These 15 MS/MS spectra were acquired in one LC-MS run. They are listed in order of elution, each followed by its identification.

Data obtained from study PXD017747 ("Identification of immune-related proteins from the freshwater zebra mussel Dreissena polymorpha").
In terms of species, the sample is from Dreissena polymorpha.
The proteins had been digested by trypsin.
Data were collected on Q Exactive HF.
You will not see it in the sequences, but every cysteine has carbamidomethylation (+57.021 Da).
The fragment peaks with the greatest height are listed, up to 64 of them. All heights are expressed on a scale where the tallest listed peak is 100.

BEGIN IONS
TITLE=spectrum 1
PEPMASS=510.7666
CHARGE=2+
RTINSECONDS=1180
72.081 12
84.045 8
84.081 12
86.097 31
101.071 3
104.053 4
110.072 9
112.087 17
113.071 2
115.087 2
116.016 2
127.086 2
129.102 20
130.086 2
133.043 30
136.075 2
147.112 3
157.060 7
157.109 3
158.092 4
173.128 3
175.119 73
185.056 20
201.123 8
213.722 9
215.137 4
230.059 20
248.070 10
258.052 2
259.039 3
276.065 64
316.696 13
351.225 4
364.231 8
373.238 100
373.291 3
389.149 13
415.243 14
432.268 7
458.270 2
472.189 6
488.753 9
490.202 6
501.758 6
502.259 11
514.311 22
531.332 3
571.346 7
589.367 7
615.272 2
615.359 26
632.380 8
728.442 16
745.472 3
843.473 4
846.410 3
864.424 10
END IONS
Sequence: CDLTVTRR
Confidence: confident
PTMs: only the fixed ones
Formula: C40H73N15O14S
Share of listed intensity explained: 76%
Bond coverage: 5 of 7
Peaks accounted for:
- 72.081: immonium V
- 86.097: immonium L/I
- 112.087: immonium R-NH3
- 133.043: a1
- 157.109: y1-H2O
- 158.092: y1-NH3
- 173.128: internal TV-CO
- 175.119: y1
- 201.123: internal TV
- 215.137: internal LT
- 248.070: a2
- 258.052: b2-H2O
- 276.065: b2
- 316.696: y5 2+
- 364.231: y6-H2O 2+
- 373.238: y6 2+
- 389.149: b3
- 415.243: y3-NH3
- 432.268: y3
- 458.270: internal TVTR
- 472.189: b4-H2O
- 490.202: b4
- 501.758: parent-H2O 2+
- 502.259: parent-NH3 2+
- 514.311: y4-NH3
- 531.332: y4
- 615.359: y5-NH3
- 632.380: y5
- 728.442: y6-NH3
- 745.472: y6
- 843.473: y7-NH3
- 846.410: b7

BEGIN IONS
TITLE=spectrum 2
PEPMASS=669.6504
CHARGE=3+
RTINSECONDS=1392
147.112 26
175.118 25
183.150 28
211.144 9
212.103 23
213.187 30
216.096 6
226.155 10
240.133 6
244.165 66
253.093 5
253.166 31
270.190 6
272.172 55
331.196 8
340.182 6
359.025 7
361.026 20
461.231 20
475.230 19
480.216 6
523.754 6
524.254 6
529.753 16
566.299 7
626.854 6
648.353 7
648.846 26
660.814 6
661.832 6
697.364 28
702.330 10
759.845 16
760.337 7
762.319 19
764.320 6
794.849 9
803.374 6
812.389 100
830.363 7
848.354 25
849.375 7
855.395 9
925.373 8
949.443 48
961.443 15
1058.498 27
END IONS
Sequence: IRPNTDDHPIEDDSASPK
Confidence: confident
PTMs: none
Formula: C83H131N25O33
Share of listed intensity explained: 69%
Bond coverage: 11 of 17
Source protein: Uncharacterized protein (DPMN_008498, A0A9D4N0I6)
Residues: 278-295
Organism: Dreissena polymorpha
Peaks accounted for:
- 147.112: y1
- 175.118: b3-H2O 2+
- 183.150: internal PI-CO
- 211.144: internal PI
- 212.103: internal PN
- 216.096: internal NT
- 226.155: y2-H2O
- 244.165: y2
- 253.093: internal DH
- 253.166: b2-NH3
- 270.190: b2
- 331.196: y3
- 340.182: b6-H2O 2+
- 475.230: b8 2+
- 523.754: b9 2+
- 524.254: b9 2+ iso1
- 529.753: y10 2+
- 697.364: b6
- 702.330: b12 2+
- 759.845: b13 2+
- 794.849: b14-NH3 2+
- 812.389: b7
- 830.363: y8-H2O
- 848.354: y8
- 949.443: b8
- 961.443: y9
- 1058.498: y10

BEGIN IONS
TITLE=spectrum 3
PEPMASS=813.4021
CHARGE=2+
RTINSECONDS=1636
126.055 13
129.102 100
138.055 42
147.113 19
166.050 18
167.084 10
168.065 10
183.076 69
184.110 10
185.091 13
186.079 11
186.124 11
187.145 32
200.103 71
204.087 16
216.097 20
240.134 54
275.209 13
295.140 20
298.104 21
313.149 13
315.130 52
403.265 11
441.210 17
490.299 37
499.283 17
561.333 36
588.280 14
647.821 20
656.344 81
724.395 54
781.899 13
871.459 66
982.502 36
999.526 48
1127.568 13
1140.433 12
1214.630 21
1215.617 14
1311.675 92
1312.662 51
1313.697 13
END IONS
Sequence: AQDPSQQFYASQKK
Confidence: confident
PTMs: none
Formula: C71H108N20O24
Share of listed intensity explained: 73%
Bond coverage: 12 of 13
Source protein: Histidine kinase/HSP90-like ATPase domain-containing protein (DPMN_005153, A0A9D4MS56)
Residues: 670-683
Organism: Dreissena polymorpha
Peaks accounted for:
- 129.102: y1-H2O
- 147.113: y1
- 183.076: b2-NH3
- 185.091: internal PS
- 200.103: b2
- 216.097: internal SQ
- 275.209: y2
- 295.140: internal PSQ-H2O
- 298.104: b3-NH3
- 313.149: internal PSQ
- 315.130: b3
- 403.265: y3
- 441.210: internal PSQQ
- 490.299: y4
- 561.333: y5
- 588.280: internal PSQQF
- 647.821: y11-NH3 2+
- 656.344: y11 2+
- 724.395: y6
- 871.459: y7
- 982.502: y8-NH3
- 999.526: y8
- 1127.568: y9
- 1214.630: y10
- 1311.675: y11

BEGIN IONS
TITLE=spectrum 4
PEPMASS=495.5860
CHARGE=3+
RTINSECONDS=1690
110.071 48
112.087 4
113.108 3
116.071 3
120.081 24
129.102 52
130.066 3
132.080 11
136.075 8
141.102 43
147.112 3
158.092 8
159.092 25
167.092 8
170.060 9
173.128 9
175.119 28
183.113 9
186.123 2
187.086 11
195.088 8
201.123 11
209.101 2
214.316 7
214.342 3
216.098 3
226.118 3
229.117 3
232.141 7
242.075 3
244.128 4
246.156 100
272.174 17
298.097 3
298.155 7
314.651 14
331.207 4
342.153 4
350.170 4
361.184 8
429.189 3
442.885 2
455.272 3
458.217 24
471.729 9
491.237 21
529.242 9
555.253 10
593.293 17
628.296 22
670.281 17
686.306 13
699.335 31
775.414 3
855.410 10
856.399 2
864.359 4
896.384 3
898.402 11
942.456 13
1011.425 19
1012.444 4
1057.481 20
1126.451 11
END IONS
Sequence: LWKDSGVAHCVGR
Confidence: confident
PTMs: only the fixed ones
Formula: C64H101N21O18S
Share of listed intensity explained: 38%
Bond coverage: 9 of 12
Source protein: Uncharacterized protein (DPMN_118369, A0A9D4JLL8)
Residues: 130-142
Organism: Dreissena polymorpha
Peaks accounted for:
- 110.071: immonium H
- 112.087: immonium R-NH3
- 158.092: y1-NH3
- 159.092: immonium W
- 175.119: y1
- 226.118: internal SGV-H2O
- 232.141: y2
- 244.128: internal SGV
- 272.174: a2
- 314.651: y5 2+
- 331.207: y3
- 350.170: y6 2+
- 471.729: y9 2+
- 491.237: y4
- 529.242: y10 2+
- 593.293: y11 2+
- 628.296: y5
- 699.335: y6
- 942.456: y9
- 1057.481: y10

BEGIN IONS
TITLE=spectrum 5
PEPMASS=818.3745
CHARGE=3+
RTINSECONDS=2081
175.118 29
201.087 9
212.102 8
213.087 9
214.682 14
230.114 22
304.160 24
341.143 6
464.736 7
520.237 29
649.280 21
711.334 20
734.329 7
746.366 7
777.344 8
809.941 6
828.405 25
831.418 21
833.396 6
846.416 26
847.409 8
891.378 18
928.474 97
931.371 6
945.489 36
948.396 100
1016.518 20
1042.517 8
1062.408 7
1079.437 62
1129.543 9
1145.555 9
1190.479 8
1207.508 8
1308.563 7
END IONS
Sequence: KSVAETETVAETQMGNQESEER
Confidence: confident
PTMs: none
Formula: C97H161N29O43S
Share of listed intensity explained: 83%
Bond coverage: 13 of 21
Source protein: Uncharacterized protein (DPMN_012013, A0A9D4N1L6)
Residues: 449-470
Organism: Dreissena polymorpha
Peaks accounted for:
- 175.118: y1
- 201.087: internal AE
- 212.102: internal TQ-H2O
- 230.114: internal TQ
- 304.160: y2
- 464.736: b9-NH3 2+
- 520.237: y4
- 649.280: y5
- 777.344: y6
- 828.405: b8-H2O
- 846.416: b8
- 891.378: y7
- 928.474: b9-NH3
- 931.371: y8-NH3
- 945.489: b9
- 948.396: y8
- 1016.518: b10
- 1062.408: y9-NH3
- 1079.437: y9
- 1145.555: b11
- 1190.479: y10-NH3
- 1207.508: y10
- 1308.563: y11

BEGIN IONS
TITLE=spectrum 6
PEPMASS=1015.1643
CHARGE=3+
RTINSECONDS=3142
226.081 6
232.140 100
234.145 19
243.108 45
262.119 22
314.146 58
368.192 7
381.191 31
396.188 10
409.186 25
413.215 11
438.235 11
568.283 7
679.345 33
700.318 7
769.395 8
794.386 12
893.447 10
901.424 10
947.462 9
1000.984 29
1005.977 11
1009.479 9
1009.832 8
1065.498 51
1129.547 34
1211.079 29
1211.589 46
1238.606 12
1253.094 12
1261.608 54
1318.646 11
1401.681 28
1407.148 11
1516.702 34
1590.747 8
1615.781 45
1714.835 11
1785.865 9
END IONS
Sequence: GFGFITYKEAQSIEDAQAHRPHNVDGR
Confidence: fairly confident
PTMs: none
Formula: C133H199N41O42
Share of listed intensity explained: 57%
Bond coverage: 12 of 26
Source protein: RRM domain-containing protein (DPMN_153994, A0A9D4J5B4)
Residues: 57-83
Organism: Dreissena polymorpha
Peaks accounted for:
- 232.140: y2
- 262.119: b3
- 381.191: a4
- 409.186: b4
- 679.345: y12 2+
- 794.386: y7
- 901.424: y16 2+
- 1000.984: y18 2+
- 1009.479: parent-NH3 3+
- 1065.498: y19 2+
- 1129.547: y20 2+
- 1211.079: y21 2+
- 1211.589: y21 2+ iso1
- 1253.094: y22-NH3 2+
- 1261.608: y22 2+
- 1714.835: y15

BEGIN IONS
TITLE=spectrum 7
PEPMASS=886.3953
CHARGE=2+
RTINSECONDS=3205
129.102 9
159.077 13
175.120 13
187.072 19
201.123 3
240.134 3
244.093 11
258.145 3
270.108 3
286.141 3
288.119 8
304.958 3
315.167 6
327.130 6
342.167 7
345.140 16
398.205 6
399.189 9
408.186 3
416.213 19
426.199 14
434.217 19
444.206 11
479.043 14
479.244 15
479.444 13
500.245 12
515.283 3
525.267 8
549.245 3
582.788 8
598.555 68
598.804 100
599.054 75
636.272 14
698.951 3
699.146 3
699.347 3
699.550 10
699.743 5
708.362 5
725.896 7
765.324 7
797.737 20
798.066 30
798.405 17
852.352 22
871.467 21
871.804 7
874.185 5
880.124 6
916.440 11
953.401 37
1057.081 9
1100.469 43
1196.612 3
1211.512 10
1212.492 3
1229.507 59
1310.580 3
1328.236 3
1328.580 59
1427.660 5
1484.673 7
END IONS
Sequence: TGEGVVEFTSESDMQR
Confidence: confident
PTMs: none
Formula: C72H114N20O30S
Share of listed intensity explained: 43%
Bond coverage: 13 of 15
Source protein: RRM domain-containing protein (DPMN_096810, A0A9D4L936)
Residues: 179-194
Organism: Dreissena polymorpha
Peaks accounted for:
- 159.077: b2
- 175.120: y1
- 244.093: internal GEG
- 270.108: b3-H2O
- 286.141: internal EGV
- 288.119: b3
- 327.130: b4-H2O
- 345.140: b4
- 416.213: a5
- 426.199: b5-H2O
- 434.217: y3
- 444.206: b5
- 525.267: b6-H2O
- 549.245: y4
- 636.272: y5
- 765.324: y6
- 852.352: y7
- 953.401: y8
- 1100.469: y9
- 1211.512: y10-H2O
- 1212.492: y10-NH3
- 1229.507: y10
- 1310.580: y11-H2O
- 1328.580: y11
- 1427.660: y12
- 1484.673: y13

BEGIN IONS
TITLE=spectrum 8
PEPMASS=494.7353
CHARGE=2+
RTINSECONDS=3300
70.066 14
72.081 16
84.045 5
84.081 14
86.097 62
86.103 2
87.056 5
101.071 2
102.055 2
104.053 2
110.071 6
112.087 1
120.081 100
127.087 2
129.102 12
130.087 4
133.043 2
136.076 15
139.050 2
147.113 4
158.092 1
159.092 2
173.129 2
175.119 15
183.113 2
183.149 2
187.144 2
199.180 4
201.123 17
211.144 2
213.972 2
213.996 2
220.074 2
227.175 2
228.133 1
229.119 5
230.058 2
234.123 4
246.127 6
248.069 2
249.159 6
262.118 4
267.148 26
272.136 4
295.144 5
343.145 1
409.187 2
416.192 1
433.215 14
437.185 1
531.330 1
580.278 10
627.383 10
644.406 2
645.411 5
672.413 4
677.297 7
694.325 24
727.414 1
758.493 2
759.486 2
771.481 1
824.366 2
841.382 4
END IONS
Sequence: FFNFGSNR
Confidence: confident
PTMs: none
Formula: C46H61N13O12
Share of listed intensity explained: 46%
Bond coverage: 4 of 7
Source protein: Regulator of G-protein signaling 7 (DPMN_034342, A0A9D4M6N8)
Residues: 439-446
Organism: Dreissena polymorpha
Peaks accounted for:
- 87.056: immonium N
- 112.087: immonium R-NH3
- 120.081: immonium F
- 158.092: y1-NH3
- 175.119: y1
- 234.123: internal FN-CO
- 262.118: internal FN
- 267.148: a2
- 272.136: y2-NH3
- 295.144: b2
- 409.187: b3
- 416.192: y4-NH3
- 433.215: y4
- 580.278: y5
- 677.297: y6-NH3
- 694.325: y6
- 824.366: y7-NH3

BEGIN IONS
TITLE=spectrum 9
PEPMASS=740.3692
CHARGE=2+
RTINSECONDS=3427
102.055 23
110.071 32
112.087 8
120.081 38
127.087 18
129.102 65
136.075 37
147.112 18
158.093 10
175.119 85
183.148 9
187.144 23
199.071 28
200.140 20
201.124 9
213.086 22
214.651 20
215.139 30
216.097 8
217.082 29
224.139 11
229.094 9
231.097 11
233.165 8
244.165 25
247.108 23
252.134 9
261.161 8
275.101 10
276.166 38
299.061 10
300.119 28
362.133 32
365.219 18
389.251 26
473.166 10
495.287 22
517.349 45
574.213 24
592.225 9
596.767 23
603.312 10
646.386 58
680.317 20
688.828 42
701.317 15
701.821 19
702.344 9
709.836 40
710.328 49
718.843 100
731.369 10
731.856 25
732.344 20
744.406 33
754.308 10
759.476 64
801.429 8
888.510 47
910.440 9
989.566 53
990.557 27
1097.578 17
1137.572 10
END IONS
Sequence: (-17.03)-QYSETELEKITR
Confidence: confident
PTMs: cyclisation to pyroglutamate on the N-terminus
Formula: C64H102N16O24
Share of listed intensity explained: 41%
Bond coverage: 10 of 11
Source protein: glutamate dehydrogenase [NAD(P)(+)] (DPMN_024306, A0A9D4LPJ0)
Residues: 177-188
Organism: Dreissena polymorpha
Peaks accounted for:
- 102.055: immonium E
- 112.087: immonium R-NH3
- 136.075: immonium Y
- 158.093: y1-NH3
- 175.119: y1
- 247.108: a2
- 275.101: b2
- 276.166: y2
- 362.133: b3
- 389.251: y3
- 473.166: b4-H2O
- 495.287: y8 2+
- 517.349: y4
- 574.213: b5-H2O
- 592.225: b5
- 603.312: y10 2+
- 646.386: y5
- 731.369: parent-H2O 2+
- 731.856: parent-NH3 2+
- 759.476: y6
- 888.510: y7
- 989.566: y8

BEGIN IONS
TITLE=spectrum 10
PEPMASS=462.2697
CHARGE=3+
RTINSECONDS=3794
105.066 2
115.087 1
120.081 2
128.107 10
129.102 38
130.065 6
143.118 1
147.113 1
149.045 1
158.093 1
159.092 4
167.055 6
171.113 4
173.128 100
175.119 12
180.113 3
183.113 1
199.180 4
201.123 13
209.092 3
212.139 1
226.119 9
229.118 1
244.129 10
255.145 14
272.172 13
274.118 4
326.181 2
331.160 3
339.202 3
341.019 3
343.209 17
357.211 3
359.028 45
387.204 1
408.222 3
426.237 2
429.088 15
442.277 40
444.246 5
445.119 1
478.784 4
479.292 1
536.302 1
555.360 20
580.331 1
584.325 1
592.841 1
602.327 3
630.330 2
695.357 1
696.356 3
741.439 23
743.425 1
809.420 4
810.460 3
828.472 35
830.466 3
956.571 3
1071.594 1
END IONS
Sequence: SILDKSWIVAPR
Confidence: confident
PTMs: none
Formula: C64H105N17O17
Share of listed intensity explained: 66%
Bond coverage: 10 of 11
Source protein: Uncharacterized protein (DPMN_013757, A0A9D4S3Y4)
Residues: 458-469
Organism: Dreissena polymorpha
Peaks accounted for:
- 143.118: internal VA-CO
- 158.093: y1-NH3
- 159.092: immonium W
- 171.113: internal VA
- 173.128: a2
- 175.119: y1
- 183.113: b2-H2O
- 201.123: b2
- 229.118: internal LD
- 244.129: internal DK
- 255.145: y2-NH3
- 272.172: y2
- 274.118: internal SW
- 326.181: y3-NH3
- 331.160: internal DKS
- 343.209: y3
- 357.211: internal LDK
- 387.204: internal SWI
- 442.277: y4
- 444.246: internal LDKS
- 478.784: y8 2+
- 536.302: y9 2+
- 555.360: y5
- 584.325: y10-NH3 2+
- 592.841: y10 2+
- 741.439: y6
- 810.460: y7-H2O
- 828.472: y7
- 956.571: y8
- 1071.594: y9

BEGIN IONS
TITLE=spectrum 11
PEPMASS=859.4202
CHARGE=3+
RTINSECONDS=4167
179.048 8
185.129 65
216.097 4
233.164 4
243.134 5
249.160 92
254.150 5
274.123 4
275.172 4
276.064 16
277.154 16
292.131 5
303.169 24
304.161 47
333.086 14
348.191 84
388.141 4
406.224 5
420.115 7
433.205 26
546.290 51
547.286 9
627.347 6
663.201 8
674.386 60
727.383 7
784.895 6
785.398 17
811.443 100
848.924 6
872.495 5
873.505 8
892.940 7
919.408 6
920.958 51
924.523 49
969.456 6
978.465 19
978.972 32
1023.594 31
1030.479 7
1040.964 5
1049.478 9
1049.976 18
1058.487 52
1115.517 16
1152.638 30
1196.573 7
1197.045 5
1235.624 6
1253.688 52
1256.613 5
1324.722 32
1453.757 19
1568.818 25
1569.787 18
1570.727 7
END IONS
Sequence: AIYICDGSQDEATEVIHKLEER
Confidence: fairly confident
PTMs: only the fixed ones
Formula: C109H174N30O40S
Share of listed intensity explained: 83%
Bond coverage: 18 of 21
Source protein: phosphoenolpyruvate carboxykinase (GTP) (DPMN_174514, A0A9D4E6I1)
Residues: 60-81
Organism: Dreissena polymorpha
Peaks accounted for:
- 185.129: b2
- 216.097: internal SQ
- 243.134: internal LE
- 249.160: internal IY-CO
- 274.123: internal IC
- 276.064: internal CD
- 277.154: internal IY
- 304.161: y2
- 333.086: internal CDG
- 348.191: b3
- 406.224: y6 2+
- 420.115: internal CDGS
- 433.205: y3
- 546.290: y4
- 627.347: y10 2+
- 674.386: y5
- 727.383: y12 2+
- 784.895: y13 2+
- 811.443: y6
- 848.924: y14 2+
- 920.958: y16 2+
- 924.523: y7
- 969.456: y17-H2O 2+
- 978.465: y17 2+
- 978.972: y17 2+ iso1
- 1023.594: y8
- 1049.478: y18-H2O 2+
- 1049.976: y18-NH3 2+
- 1058.487: y18 2+
- 1152.638: y9
- 1196.573: y20 2+
- 1253.688: y10
- 1324.722: y11
- 1453.757: y12

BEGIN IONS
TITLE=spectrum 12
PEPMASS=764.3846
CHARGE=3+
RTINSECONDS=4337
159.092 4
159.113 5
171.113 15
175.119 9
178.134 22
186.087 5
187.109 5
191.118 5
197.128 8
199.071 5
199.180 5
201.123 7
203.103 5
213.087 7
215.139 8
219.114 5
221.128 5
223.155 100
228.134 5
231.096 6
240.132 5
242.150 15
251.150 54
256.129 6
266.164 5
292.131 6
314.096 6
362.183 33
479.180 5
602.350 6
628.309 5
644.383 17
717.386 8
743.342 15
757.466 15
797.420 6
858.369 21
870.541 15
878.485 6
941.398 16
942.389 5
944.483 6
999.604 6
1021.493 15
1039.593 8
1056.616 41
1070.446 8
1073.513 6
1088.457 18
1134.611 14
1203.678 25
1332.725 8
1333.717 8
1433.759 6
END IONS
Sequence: HIETFDDTEFGEIIRNNIK
Confidence: confident
PTMs: none
Formula: C101H155N27O34
Share of listed intensity explained: 67%
Bond coverage: 11 of 18
Source protein: RNA helicase (DPMN_135998, A0A9D4JDD9)
Residues: 291-309
Organism: Dreissena polymorpha
Peaks accounted for:
- 203.103: internal ET-CO
- 213.087: internal ET-H2O
- 223.155: a2
- 228.134: internal NI
- 231.096: internal ET
- 251.150: b2
- 362.183: b3-H2O
- 479.180: internal TFDD
- 602.350: y10 2+
- 628.309: b5
- 644.383: y5
- 717.386: y12 2+
- 743.342: b6
- 757.466: y6
- 858.369: b7
- 870.541: y7
- 941.398: b8-H2O
- 999.604: y8
- 1039.593: y9-NH3
- 1056.616: y9
- 1070.446: b9-H2O
- 1088.457: b9
- 1203.678: y10
- 1332.725: y11
- 1433.759: y12

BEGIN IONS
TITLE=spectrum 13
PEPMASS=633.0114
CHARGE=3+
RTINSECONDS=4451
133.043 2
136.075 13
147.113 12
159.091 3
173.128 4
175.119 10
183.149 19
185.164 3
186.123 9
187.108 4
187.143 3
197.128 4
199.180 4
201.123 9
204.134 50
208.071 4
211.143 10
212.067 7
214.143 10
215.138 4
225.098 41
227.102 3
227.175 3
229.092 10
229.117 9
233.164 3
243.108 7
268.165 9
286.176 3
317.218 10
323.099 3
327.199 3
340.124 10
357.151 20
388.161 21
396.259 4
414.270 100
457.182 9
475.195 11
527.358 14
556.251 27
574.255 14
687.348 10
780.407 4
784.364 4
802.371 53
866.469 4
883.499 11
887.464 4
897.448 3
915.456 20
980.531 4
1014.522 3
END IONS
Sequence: SHYSVLDLVNNQIPIGK
Confidence: confident
PTMs: none
Formula: C85H137N23O26
Share of listed intensity explained: 84%
Bond coverage: 12 of 16
Peaks accounted for:
- 136.075: immonium Y
- 147.113: y1
- 183.149: internal IP-CO
- 186.123: y2-H2O
- 187.108: y2-NH3
- 201.123: internal LD-CO
- 204.134: y2
- 211.143: internal IP
- 225.098: b2
- 229.092: b4-H2O 2+
- 229.117: internal LD
- 243.108: internal NQ
- 268.165: internal PIG
- 317.218: y3
- 327.199: internal LVN
- 357.151: internal NNQ
- 388.161: b3
- 396.259: y4-H2O
- 414.270: y4
- 457.182: b4-H2O
- 475.195: b4
- 527.358: y5
- 556.251: b5-H2O
- 687.348: b6
- 784.364: b7-H2O
- 802.371: b7
- 866.469: y8-NH3
- 883.499: y8
- 887.464: a8
- 897.448: b8-H2O
- 915.456: b8
- 1014.522: b9

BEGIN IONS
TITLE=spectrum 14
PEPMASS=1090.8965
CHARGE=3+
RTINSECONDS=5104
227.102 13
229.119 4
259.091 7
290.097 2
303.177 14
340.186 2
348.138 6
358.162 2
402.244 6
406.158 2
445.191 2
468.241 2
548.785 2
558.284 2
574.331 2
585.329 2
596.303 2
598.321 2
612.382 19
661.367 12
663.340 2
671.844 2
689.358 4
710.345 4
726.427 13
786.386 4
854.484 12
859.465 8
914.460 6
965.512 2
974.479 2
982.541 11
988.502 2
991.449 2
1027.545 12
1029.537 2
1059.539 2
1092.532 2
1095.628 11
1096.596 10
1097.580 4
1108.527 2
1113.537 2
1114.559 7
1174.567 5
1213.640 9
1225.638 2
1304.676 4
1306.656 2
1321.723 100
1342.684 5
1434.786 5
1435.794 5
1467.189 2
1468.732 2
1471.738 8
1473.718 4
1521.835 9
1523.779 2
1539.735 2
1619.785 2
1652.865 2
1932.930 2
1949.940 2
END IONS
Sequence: KLDLDNSGALSVEEFMSLPELQQNPLVQR
Confidence: confident
PTMs: none
Formula: C142H232N38O48S
Share of listed intensity explained: 82%
Bond coverage: 19 of 28
Source protein: EF-hand domain-containing protein (DPMN_094529, A0A9D4L5N0)
Residues: 29-57
Organism: Dreissena polymorpha
Peaks accounted for:
- 227.102: internal PE
- 229.119: internal LD
- 259.091: internal EE
- 303.177: y2
- 340.186: b3-NH3
- 358.162: internal VEE
- 402.244: y3
- 406.158: internal EEF
- 445.191: internal SVEE
- 468.241: internal PELQ
- 548.785: b11-H2O 2+
- 585.329: b5
- 596.303: internal PELQQ
- 598.321: b12-H2O 2+
- 612.382: y5
- 661.367: y11 2+
- 663.340: b13-NH3 2+
- 671.844: b13 2+
- 710.345: internal PELQQN
- 726.427: y6
- 786.386: b7
- 854.484: y7
- 914.460: b9
- 965.512: y8-NH3
- 982.541: y8
- 1027.545: b10
- 1095.628: y9
- 1114.559: b11
- 1213.640: b12
- 1304.676: y11-NH3
- 1321.723: y11
- 1342.684: b13
- 1434.786: y12
- 1435.794: y12 iso1
- 1471.738: b14
- 1521.835: y13
- 1652.865: y14
- 1932.930: b18-NH3
- 1949.940: b18

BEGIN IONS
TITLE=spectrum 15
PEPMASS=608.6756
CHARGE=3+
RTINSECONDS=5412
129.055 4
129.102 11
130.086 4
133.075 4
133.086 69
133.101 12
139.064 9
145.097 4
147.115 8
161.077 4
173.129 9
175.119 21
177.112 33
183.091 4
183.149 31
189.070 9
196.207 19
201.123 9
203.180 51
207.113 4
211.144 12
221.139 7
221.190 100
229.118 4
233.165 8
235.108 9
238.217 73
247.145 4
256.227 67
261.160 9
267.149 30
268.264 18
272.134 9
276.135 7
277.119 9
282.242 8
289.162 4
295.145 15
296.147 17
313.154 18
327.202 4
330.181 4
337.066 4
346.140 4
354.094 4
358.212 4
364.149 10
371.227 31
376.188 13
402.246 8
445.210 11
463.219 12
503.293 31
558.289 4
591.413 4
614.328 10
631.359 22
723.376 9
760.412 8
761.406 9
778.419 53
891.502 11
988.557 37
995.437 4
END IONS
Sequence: ISFEVFLPIFQTINR
Confidence: confident
PTMs: none
Formula: C88H134N20O22
Share of listed intensity explained: 26%
Bond coverage: 9 of 14
Source protein: EF-hand domain-containing protein (DPMN_078217, A0A9D4BQB1)
Residues: 61-75
Organism: Dreissena polymorpha
Peaks accounted for:
- 173.129: a2
- 175.119: y1
- 201.123: b2
- 272.134: y2-NH3
- 289.162: y2
- 330.181: b3-H2O
- 346.140: internal SFE-H2O
- 358.212: internal FLP
- 364.149: internal SFE
- 376.188: internal FEV
- 402.246: y3
- 463.219: internal SFEV
- 503.293: y4
- 558.289: b5-H2O
- 614.328: y5-NH3
- 723.376: b6
- 760.412: y6-H2O
- 778.419: y6
- 891.502: y7
- 988.557: y8